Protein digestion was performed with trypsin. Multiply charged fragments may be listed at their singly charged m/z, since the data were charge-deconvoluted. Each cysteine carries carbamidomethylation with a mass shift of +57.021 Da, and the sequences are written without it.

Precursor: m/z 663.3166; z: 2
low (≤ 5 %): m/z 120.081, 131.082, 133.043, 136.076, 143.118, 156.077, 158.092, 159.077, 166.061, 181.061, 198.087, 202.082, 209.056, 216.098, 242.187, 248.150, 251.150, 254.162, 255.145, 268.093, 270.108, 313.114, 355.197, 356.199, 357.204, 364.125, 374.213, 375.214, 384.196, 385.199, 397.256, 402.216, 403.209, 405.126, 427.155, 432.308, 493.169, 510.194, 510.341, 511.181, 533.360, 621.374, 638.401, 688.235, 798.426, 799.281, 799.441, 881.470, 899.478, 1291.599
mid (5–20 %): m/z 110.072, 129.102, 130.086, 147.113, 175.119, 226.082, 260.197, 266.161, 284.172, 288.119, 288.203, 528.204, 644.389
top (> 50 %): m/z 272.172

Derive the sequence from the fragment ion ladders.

Converting the precursor at m/z 663.3166 (2+) to neutral mass gives 1324.619 Da.

Take water plus a proton (19.018) as the start and read the y series from the C-terminus:
y1 147.113: +128.095 = K
y2 284.172: +137.059 = H
y3 397.256: +113.084 = L/I
y4 510.341: +113.085 = L/I
y5 638.401: +128.060 = Q
y6 798.426: +160.025 = C(+57.02)
y7 899.478: +101.052 = T
Spacing between the final y ion and MH+: 426.15 = an open gap

With a proton (1.007) as the starting point, the b ladder from the N-terminus reads:
b? 226.082: +225.075 = an open gap
b? 313.114: +87.032 = S
b? 427.155: +114.041 = N
b? 528.204: +101.049 = T
b? 688.235: +160.031 = C(+57.02)

Putting the steps together: <gap 225.075>SNTCQLLHK. This is not a full sequence. L stands for leucine or isoleucine, which have the same mass.

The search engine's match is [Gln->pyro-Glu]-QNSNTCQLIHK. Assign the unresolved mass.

Gap 225.075 -> [Gln->pyro-Glu]-QN (225.075)
Peptide mass: 1324.619 Da (calculated).

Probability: 99%
Ions assigned:
147.11 y_1
284.17 y_2
397.26 y_3
510.34 y_4
638.40 y_5
798.43 y_6
899.48 y_7
226.08 b_2
313.11 b_3
427.16 b_4
528.20 b_5
688.24 b_6
129.10 y_1-H2O
130.09 y_1-NH3
266.16 y_2-H2O
621.37 y_5-NH3
881.47 y_7-H2O
209.06 b_2-NH3
510.19 b_5-H2O
511.18 b_5-NH3
198.09 a_2
110.07 imm(H)
133.04 imm(C(cam))